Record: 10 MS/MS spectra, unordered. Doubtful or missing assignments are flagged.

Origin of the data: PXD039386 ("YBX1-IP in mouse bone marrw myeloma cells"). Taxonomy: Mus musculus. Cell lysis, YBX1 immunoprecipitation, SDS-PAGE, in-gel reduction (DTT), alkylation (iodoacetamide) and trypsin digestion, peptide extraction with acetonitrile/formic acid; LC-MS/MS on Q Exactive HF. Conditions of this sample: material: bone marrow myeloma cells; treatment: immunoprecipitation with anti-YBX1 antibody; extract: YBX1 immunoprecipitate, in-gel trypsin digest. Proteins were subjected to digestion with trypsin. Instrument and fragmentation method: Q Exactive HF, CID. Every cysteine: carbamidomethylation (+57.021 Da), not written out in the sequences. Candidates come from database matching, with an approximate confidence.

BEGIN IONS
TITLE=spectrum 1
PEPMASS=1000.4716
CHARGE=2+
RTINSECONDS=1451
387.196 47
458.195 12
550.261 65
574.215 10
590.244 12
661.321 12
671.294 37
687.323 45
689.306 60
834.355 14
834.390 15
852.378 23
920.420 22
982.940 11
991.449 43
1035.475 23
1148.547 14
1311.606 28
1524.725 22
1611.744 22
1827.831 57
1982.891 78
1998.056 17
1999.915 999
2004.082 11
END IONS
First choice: TASESNVYLNSFHYPDR - near certain
Order not fixed by the main ion series: T1-A2, S3-E4, N10-S11, P15-R17
Ion assignments: p at 1999.915 | y_4 at 550.261 | b_7 at 689.306 | y_15 at 1827.831 | y_3 at 387.196 | y_5 at 687.323 | p-18^2 at 991.449 | b_7-18 at 671.294 | y_10 at 1311.606 | y_8 at 1035.475 | b_8 at 852.378 | y_13 at 1611.744 | y_12 at 1524.725 | y_6 at 834.390 | y_9 at 1148.547 | b_8-18 at 834.355 | b_5-18 at 458.195 | b_6 at 590.244

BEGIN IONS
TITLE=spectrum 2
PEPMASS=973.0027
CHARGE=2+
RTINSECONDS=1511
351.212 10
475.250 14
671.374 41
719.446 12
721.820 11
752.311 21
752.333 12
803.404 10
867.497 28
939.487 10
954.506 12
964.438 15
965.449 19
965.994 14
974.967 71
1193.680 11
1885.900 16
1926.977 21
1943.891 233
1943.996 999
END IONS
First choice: DFSSDLSPTKPVPVGDGVK - toss-up
Ion assignments: y_7 at 671.374 | y_9 at 867.497 | b_7 at 752.311 | y_5 at 475.250 | y_12 at 1193.680

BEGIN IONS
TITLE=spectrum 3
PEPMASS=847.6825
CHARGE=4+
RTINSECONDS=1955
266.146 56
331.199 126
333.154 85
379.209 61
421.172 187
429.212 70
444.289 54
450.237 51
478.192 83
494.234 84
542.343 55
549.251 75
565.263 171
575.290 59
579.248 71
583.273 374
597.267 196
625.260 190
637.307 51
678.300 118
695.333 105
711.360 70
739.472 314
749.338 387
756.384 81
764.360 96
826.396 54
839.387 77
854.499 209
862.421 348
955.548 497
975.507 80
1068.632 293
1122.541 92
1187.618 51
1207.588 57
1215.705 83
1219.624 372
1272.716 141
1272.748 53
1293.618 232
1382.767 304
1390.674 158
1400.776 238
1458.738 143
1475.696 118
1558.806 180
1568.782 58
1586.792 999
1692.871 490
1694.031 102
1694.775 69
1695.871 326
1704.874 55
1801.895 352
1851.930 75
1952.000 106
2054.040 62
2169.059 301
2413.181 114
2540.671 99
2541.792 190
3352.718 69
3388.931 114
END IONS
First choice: AGHLDAEASGLRDPPVPPATTDPFLLAESDEAK - very likely
Order not fixed by the main ion series: A1-L4, E7-D13, P15-V16, P17-A19, P23-F24, S29-K33
Ion assignments: b_16 at 1586.792 | y_7 at 749.338 | int(PPATTD) at 583.273 | y_11 at 1219.624 | y_17 at 1801.895 | y_8 at 862.421 | b_22 at 2169.059 | b_13 at 1293.618 | a_16 at 1558.806 | b_6 at 565.263 | b_14 at 1390.674 | y_6 at 678.300 | b_24 at 2413.181 | b_5 at 494.234 | y_9 at 975.507 | y_5 at 549.251 | b_19 at 1851.930 | b_21 at 2054.040 | b_4 at 379.209 | b_16-18 at 1568.782

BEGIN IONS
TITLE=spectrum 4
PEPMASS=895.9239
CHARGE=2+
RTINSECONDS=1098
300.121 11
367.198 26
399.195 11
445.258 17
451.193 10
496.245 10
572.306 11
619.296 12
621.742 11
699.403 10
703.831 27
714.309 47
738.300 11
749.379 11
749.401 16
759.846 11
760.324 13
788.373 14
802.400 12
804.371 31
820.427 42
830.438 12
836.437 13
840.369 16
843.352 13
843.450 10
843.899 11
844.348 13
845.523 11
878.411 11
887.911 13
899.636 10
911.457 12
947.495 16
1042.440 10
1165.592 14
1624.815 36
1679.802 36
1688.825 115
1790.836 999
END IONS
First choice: LAAELNHAQESMEGYK - very likely
Order not fixed by the main ion series: L1-E4, L5-H7, S11-M12, G14-K16
Ion assignments: p at 1790.836 | y_6 at 714.309 | b_8 at 820.427 | y_12^2 at 703.831 | y_3 at 367.198 | b_7 at 749.401 | y_7+i at 844.348 | y_7 at 843.352 | y_4 at 496.245 | y_9 at 1042.440

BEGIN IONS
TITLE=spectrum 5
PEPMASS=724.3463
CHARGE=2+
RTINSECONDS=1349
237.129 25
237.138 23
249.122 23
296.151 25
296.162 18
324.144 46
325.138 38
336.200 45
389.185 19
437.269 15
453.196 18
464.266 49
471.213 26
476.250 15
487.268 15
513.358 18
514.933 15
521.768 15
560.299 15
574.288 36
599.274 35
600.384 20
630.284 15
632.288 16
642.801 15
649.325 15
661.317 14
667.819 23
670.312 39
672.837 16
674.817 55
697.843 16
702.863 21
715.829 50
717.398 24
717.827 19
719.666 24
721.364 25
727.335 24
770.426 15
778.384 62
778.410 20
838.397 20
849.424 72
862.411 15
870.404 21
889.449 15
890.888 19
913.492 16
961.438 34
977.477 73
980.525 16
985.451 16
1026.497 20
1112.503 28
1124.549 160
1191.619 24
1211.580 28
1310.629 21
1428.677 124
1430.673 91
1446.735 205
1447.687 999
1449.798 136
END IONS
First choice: HWFQAGFSPSGAR - near certain
Order not fixed by the main ion series: P9-R13
Ion assignments: p at 1447.687 | y_11 at 1124.549 | y_10 at 977.477 | y_9 at 849.424 | y_8 at 778.384 | p-17^2 at 715.829 | b_2 at 324.144 | b_5 at 670.312 | y_6 at 574.288 | b_4 at 599.274 | b_8 at 961.438 | b_3 at 471.213 | y_7 at 721.364 | a_2 at 296.151 | b_6 at 727.335 | y_12 at 1310.629 | int(GFSP) at 389.185 | b_3-18 at 453.196 | y_5 at 487.268

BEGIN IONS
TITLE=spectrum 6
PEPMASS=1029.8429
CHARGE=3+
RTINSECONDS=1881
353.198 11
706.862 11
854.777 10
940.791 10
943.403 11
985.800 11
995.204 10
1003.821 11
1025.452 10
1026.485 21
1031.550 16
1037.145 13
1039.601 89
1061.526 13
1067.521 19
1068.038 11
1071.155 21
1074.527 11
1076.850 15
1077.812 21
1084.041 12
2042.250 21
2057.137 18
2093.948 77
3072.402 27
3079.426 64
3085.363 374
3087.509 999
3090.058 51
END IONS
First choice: YREPPPTPPGYVGIPIADFPEGPCHPAR - toss-up
Ion assignments: p at 3087.509 | b_10-18 at 1074.527

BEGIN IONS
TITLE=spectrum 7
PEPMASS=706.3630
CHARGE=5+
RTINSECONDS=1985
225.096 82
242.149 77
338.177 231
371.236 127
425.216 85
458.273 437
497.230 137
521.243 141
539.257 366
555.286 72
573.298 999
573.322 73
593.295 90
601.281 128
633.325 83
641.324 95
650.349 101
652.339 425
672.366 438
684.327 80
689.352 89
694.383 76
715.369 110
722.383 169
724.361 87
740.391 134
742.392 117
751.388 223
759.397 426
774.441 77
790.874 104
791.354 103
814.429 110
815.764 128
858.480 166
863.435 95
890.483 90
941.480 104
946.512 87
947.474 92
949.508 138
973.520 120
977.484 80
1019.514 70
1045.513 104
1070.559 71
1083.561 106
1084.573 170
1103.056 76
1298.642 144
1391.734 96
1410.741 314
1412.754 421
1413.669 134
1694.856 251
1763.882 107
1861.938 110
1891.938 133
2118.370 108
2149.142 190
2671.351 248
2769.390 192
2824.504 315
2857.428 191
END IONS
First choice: SHLSNLPNYAAFQHIPFQAHGLPEVSVDSPVR - near certain
Order not fixed by the main ion series: S1-H2, P7-N8, Y9-H14, I15-Q18, H20-L22, P23-E24, P30-R32
Ion assignments: y_5 at 573.298 | y_6 at 672.366 | y_4 at 458.273 | y_7 at 759.397 | b_6 at 652.339 | b_5 at 539.257 | b_3 at 338.177 | b_25 at 2769.390 | y_10 at 1084.573 | y_8 at 858.480 | b_12-17 at 1298.642 | b_5-18 at 521.243 | y_3 at 371.236 | b_14^2 at 790.874 | y_13 at 1391.734 | b_8 at 863.435 | b_18^3 at 689.352 | b_4 at 425.216 | b_2 at 225.096 | y_5-18 at 555.286

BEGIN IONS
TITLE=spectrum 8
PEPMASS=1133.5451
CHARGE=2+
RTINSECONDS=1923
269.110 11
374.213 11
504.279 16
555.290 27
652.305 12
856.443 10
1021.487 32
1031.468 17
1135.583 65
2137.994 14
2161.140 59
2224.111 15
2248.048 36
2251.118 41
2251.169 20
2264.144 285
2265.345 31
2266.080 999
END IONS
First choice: MHFVHCFLPVAEGWPGEPR - toss-up
Ion assignments: p at 2266.080 | y_5 at 555.290 | b_5 at 652.305 | b_2 at 269.110

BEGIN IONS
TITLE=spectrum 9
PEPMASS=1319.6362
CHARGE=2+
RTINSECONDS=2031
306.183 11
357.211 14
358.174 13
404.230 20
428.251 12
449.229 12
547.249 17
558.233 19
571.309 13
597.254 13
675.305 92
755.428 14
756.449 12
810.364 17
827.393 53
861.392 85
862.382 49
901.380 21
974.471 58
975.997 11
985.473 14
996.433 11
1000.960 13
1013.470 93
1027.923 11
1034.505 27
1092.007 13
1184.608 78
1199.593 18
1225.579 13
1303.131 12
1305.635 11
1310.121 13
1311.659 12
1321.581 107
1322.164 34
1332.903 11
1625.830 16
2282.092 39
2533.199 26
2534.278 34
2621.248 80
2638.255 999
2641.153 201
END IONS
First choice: DQIVDQQWPESQPIIWQNEER - near certain
Order not fixed by the main ion series: D1-I3, P9-Q12, P13-I14, N18-R21
Ion assignments: p at 2638.255 | b_8 at 1013.470 | y_5 at 675.305 | y_6 at 861.392 | y_9 at 1184.608 | y_7 at 974.471 | b_7 at 827.393 | y_18 at 2282.092 | y_16^2 at 1034.505 | int(DQQW) at 558.233 | y_4 at 547.249 | b_7-17 at 810.364 | a_8 at 985.473 | y_17^2 at 1092.007 | b_8-17 at 996.433

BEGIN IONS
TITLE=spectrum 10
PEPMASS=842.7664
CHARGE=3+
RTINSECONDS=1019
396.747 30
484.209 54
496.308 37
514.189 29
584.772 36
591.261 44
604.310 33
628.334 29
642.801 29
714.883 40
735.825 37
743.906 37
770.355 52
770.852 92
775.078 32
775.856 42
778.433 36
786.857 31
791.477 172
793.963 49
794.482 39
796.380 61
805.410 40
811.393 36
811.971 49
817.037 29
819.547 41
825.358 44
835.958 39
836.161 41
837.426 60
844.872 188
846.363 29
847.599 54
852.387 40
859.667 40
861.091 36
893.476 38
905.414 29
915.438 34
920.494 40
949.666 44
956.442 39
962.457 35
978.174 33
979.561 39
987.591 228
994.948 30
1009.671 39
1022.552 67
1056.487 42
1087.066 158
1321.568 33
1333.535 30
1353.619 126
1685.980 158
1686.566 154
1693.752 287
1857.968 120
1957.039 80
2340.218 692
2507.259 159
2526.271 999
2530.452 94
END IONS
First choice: DAPAESVAYHAQNNAPVPPKPQPK - toss-up
Ion assignments: p at 2526.271 | y_22 at 2340.218 | y_9 at 987.591 | y_7 at 791.477 | b_15^2+i at 770.852 | b_5 at 484.209 | b_15^2 at 770.355 | y_17-17^2 at 920.494 | b_19-18^2 at 956.442 | y_16^2 at 893.476